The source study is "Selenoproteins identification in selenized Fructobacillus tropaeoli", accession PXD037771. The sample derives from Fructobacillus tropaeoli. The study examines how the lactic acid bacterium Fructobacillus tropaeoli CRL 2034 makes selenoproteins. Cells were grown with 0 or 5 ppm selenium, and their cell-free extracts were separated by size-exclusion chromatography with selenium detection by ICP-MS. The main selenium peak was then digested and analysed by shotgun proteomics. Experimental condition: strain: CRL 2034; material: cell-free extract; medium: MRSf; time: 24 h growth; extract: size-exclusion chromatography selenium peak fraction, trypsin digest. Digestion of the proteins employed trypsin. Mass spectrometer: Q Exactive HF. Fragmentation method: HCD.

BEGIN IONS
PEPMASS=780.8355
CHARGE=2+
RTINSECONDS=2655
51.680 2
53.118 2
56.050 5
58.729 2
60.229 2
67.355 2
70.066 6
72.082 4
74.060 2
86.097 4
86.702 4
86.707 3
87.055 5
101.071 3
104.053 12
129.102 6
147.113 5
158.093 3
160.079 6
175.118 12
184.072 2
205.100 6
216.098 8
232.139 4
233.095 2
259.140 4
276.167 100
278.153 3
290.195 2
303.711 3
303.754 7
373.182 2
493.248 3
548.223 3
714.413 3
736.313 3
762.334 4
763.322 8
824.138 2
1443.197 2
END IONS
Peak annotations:
  74.060 imm. T
  87.055 imm. N
  101.071 imm. Q
  104.053 imm. M
  129.102 y1-H2O
  147.113 y1
  205.100 a2
  233.095 b2
  278.153 y2
  493.248 y4
Call: MTNNSQMNFSQMK
Confidence: strong
Mods: none
Calculated mass: 1559.6531 Da
Mass error: +2.2 ppm
Intensity explained: 18%
Bond coverage: 4 of 12
Protein: MFS family (AraJ) (FTRO_0070360, A0A3F3H0V0)
Location: 1-13
Order not shown by the fragments: M1-T2, N3-F9, S10-Q11